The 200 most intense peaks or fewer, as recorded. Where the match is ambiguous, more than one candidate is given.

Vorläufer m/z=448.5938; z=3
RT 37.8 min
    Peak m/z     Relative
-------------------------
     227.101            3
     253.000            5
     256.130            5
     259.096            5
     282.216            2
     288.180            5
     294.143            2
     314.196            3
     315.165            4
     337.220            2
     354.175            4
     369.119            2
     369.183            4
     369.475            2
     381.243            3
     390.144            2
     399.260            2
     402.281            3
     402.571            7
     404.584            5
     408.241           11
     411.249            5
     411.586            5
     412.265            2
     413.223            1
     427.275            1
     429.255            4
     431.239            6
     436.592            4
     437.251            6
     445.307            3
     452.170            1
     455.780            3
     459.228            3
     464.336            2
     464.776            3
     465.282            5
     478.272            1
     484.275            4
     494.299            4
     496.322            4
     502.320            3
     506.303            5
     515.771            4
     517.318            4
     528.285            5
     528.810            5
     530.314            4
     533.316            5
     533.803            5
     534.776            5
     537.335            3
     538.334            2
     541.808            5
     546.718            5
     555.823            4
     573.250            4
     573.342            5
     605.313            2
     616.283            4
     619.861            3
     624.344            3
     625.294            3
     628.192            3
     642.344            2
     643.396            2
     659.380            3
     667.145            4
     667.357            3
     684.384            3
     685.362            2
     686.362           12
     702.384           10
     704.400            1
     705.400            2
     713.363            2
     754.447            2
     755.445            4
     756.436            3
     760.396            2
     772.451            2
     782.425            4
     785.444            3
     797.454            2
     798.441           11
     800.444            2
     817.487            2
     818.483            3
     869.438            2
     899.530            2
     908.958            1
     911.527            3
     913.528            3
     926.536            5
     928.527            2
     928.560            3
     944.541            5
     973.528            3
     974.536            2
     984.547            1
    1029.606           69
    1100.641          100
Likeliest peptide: DKATLIEEIRR
Probability: 99%
Mods: none | Molecular formula: C57H102N18O19 | Calculated mass: 1342.7569 Da | Backbone bonds with an ion: 6 of 10 | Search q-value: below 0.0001 | Protein match: Type I restriction enzyme endonuclease subunit (Fjoh_4396, A5FBL4) | Species: Flavobacterium johnsoniae | Measured neutral mass: 1342.760 Da | Residues whose order the peaks leave open: D1-K2, E8-R11
Interpreted peaks:
227.101 → b2-NH3
314.196 → y2-NH3
315.165 → b3
399.260 → internal ATLI
408.241 → y6++
427.275 → y3-NH3
455.780 → y7-H2O++
464.776 → y7++
506.303 → y8-H2O++
541.808 → y9-H2O++
573.342 → y4
684.384 → y5-H2O
685.362 → y5-NH3
702.384 → y5
797.454 → y6-H2O
798.441 → y6-NH3
911.527 → y7-NH3
928.560 → y7
1029.606 → y8
1100.641 → y9

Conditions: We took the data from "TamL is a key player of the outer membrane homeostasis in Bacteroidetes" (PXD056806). Source species: Flavobacterium johnsoniae. Sample conditions: medium: CYE medium. Digest: trypsin. Source instrument: timsTOF Pro.